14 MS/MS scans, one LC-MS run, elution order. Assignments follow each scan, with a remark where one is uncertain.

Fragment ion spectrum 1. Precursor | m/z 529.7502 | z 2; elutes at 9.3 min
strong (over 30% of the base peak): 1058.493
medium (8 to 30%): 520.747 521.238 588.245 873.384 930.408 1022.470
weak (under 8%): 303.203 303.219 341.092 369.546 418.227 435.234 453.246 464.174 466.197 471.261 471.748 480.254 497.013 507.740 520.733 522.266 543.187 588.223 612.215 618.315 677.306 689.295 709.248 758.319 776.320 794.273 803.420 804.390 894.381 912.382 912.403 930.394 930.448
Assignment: KGPSTPY[+79.9663]TK (prob. 99%)
Fragment annotation: 453.246 = b5-H2O+ | 471.261 = b5+ | 520.747 = prec-H2O++ | 521.238 = prec-NH3++ | 543.187 = int(TPY[+79.9663]T) | 588.245 = y4+ | 689.295 = y5+ | 758.319 = y6-H2O+ | 776.320 = y6+ | 873.384 = y7+ | 894.381 = b8-H2O+ | 912.382 = b8+ | 930.394 = y8+ | 1058.493 = prec+

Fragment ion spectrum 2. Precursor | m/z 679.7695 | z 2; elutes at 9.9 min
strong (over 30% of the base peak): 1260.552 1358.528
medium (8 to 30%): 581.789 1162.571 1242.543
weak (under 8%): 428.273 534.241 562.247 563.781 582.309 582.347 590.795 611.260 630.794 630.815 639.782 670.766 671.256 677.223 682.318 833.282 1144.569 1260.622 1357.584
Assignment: HGSS[+79.9663]DISS[+79.9663]PRR (prob. 40%) / HGS[+79.9663]SDISS[+79.9663]PRR (prob. 35%) / HGSS[+79.9663]DIS[+79.9663]SPRR (prob. 5%) / something unlisted (prob. 20%)
These differ only in where the modification sits.
Fragment annotation (best match): 428.273 = y3+ | 562.247 = y10-H3PO4++ | 670.766 = prec-H2O++ | 671.256 = prec-NH3++ | 677.223 = b6+ | 833.282 = b8-H3PO4+ | 1358.528 = prec+

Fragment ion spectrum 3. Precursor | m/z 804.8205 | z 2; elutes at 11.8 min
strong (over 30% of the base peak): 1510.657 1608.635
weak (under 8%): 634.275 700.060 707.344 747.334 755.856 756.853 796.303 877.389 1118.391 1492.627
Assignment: RS[+79.9663]QS[+79.9663]IEQESQEK (prob. 60%) / something unlisted (prob. 40%)
Fragment annotation: 634.275 = b5-H3PO4+ | 796.303 = prec-NH3++ | 877.389 = y7+ | 1118.391 = b8+ | 1608.635 = prec+

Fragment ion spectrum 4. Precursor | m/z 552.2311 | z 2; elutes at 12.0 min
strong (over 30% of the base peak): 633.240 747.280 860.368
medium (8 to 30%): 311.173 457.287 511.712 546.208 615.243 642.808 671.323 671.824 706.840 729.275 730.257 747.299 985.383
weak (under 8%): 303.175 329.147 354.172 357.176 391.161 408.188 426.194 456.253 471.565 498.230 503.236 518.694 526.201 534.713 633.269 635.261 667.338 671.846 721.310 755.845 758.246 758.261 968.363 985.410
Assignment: ENLNSY[+79.9663]QR (prob. 99%)
Fragment annotation: 303.175 = y2+ | 357.176 = b3+ | 503.236 = prec-H3PO4++ | 546.208 = y3+ | 633.240 = y4+ | 729.275 = y5-H2O+ | 730.257 = y5-NH3+ | 747.280 = y5+ | 860.368 = y6+

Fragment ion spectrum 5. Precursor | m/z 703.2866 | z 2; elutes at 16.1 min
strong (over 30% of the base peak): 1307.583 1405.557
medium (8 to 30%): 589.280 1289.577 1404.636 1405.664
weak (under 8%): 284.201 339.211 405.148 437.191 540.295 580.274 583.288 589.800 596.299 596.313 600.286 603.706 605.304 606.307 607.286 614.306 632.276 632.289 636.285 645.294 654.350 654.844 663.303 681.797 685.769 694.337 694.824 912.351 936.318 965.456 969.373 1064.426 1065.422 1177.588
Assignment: RIS[+79.9663]GPEC[+57.0215]TT[+79.9663]PK (prob. 50%) / RIS[+79.9663]GPEC[+57.0215]T[+79.9663]TPK (prob. 40%)
These differ only in where the modification sits.
Fragment annotation (best match): 339.211 = b3-H3PO4+ | 437.191 = b3+ | 912.351 = y7+ | 969.373 = y8+ | 1064.426 = b9-H3PO4+ | 1065.422 = b9-H3PO4+ iso1 | 1405.557 = prec+

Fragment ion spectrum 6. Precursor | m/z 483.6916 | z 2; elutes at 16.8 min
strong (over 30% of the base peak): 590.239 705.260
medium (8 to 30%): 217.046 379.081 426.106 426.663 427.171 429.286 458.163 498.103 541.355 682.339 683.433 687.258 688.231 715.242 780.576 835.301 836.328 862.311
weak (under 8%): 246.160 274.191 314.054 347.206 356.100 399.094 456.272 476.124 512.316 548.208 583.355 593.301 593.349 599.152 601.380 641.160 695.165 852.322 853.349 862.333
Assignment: NFDY[+79.9663]TAR (prob. 99%)
Fragment annotation: 246.160 = y2+ | 347.206 = y3+ | 426.663 = y6++ | 590.239 = y4+ | 687.258 = y5-H2O+ | 688.231 = y5-NH3+ | 705.260 = y5+ | 835.301 = y6-NH3+ | 852.322 = y6+

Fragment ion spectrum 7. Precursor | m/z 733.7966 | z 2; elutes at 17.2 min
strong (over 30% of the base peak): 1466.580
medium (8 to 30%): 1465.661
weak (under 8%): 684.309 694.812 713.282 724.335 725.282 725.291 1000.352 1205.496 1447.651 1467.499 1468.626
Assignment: RPY[+79.9663]QDMEYER (prob. 55%) / something unlisted (prob. 45%)
Fragment annotation: 725.282 = prec-NH3++ | 1000.352 = b7+ | 1466.580 = prec+

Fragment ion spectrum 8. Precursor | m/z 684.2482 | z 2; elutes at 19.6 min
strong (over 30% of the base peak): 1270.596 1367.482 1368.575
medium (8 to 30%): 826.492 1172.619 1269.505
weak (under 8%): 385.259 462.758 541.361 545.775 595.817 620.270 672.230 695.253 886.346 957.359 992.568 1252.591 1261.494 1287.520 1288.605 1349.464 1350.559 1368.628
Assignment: S[+79.9663]RSFDY[+79.9663]NYR (prob. 50%) / SRS[+79.9663]FDY[+79.9663]NYR (prob. 30%) / S[+79.9663]RSFDYNY[+79.9663]R (prob. 5%) / something unlisted (prob. 15%)
These differ only in where the modification sits.
Fragment annotation (best match): 695.253 = y4+ | 957.359 = y6+ | 1367.482 = prec+

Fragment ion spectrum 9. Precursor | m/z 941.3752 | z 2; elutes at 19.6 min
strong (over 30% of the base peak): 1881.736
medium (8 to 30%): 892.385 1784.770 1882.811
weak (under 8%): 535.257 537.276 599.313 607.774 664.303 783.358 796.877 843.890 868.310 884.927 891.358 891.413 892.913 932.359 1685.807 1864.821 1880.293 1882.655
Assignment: RVVEDEGS[+79.9663]S[+79.9663]VEMEQK (prob. 90%)
Fragment annotation: 535.257 = y4+ | 599.313 = b5+ | 664.303 = y5+ | 868.310 = b14++ | 892.385 = prec-H3PO4++ | 932.359 = prec-H2O++ | 1881.736 = prec+

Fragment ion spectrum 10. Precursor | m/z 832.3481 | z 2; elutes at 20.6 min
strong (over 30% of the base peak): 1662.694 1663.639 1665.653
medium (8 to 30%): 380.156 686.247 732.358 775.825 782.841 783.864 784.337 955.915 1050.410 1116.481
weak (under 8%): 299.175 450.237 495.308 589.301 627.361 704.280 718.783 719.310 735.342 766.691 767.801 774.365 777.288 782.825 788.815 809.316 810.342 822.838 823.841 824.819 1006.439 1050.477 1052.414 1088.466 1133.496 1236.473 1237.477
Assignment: NLAEDASSTEAAGGY[+79.9663]K (prob. 30%) / NLAEDASS[+79.9663]TEAAGGYK (prob. 20%) / NLAEDAS[+79.9663]STEAAGGYK (prob. 20%) / NLAEDASST[+79.9663]EAAGGYK (prob. 15%)
These differ only in where the modification sits.
Fragment annotation (best match): 299.175 = b3+ | 718.783 = y14++ | 823.841 = prec-NH3++ | 1050.410 = y10+ | 1236.473 = y12+ | 1237.477 = y12+ iso1

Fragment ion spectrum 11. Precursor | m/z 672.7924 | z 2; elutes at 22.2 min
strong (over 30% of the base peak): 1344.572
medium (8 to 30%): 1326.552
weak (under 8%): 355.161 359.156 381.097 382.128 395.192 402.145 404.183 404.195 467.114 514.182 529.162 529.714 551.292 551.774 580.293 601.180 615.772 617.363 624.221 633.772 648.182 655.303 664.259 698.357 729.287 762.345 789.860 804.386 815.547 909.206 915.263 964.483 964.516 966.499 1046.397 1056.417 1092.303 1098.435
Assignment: Y[+79.9663]HGYQLVDGGR (prob. 90%)
Fragment annotation: 381.097 = b2+ | 601.180 = b4+ | 964.483 = y9+ | 1056.417 = b8+ | 1344.572 = prec+

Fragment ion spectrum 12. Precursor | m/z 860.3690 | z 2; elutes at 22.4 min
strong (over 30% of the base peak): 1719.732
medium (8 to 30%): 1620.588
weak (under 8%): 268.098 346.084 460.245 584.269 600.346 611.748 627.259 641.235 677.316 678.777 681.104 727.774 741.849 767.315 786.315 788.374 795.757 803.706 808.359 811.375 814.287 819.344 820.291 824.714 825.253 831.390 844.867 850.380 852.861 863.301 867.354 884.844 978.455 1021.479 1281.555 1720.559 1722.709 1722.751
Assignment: T[+79.9663]TRTSDVGGYYYEK (prob. 20%) / TTRTS[+79.9663]DVGGYYYEK (prob. 20%) / TT[+79.9663]RTSDVGGYYYEK (prob. 15%) / something unlisted (prob. 45%)
These differ only in where the modification sits.
Fragment annotation (best match): 584.269 = y4-H2O+ | 627.259 = b5+ | 811.375 = prec-H3PO4++ | 978.455 = y8+ | 1281.555 = y11+ | 1719.732 = prec+

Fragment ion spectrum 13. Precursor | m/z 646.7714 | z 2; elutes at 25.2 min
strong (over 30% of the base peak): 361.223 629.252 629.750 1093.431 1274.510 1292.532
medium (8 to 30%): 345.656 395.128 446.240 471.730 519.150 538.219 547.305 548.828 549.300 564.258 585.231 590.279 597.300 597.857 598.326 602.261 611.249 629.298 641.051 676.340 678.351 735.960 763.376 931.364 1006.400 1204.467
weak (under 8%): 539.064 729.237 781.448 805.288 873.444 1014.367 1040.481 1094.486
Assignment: AQSY[+79.9663]DTWVSR (prob. 99%)
Fragment annotation: 361.223 = y3+ | 538.219 = y8-H2O++ | 547.305 = y4+ | 611.249 = y9++ | 763.376 = y6+ | 1006.400 = y7+ | 1014.367 = b8-NH3+ | 1093.431 = y8+ | 1204.467 = y9-NH3+ | 1292.532 = prec+

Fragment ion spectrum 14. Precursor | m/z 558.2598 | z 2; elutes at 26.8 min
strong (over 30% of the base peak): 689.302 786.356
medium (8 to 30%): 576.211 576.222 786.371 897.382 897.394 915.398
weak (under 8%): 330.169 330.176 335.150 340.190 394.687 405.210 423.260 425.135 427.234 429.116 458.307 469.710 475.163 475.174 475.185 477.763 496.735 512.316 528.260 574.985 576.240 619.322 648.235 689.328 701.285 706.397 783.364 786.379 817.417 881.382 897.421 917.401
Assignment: SIEPLTY[+79.9663]GR (prob. 95%)
Fragment annotation: 330.169 = b3+ | 340.190 = int(IEP) | 475.174 = y3+ | 576.222 = y4+ | 689.302 = y5+ | 786.356 = y6+ | 897.382 = y7-H2O+ | 915.398 = y7+

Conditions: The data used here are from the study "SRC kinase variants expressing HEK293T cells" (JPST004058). Source organism: Homo sapiens. The sample: strain: HEK293T; material: cell lysate; extract: TiO2 phosphopeptide enrichment. The digesting enzyme was trypsin.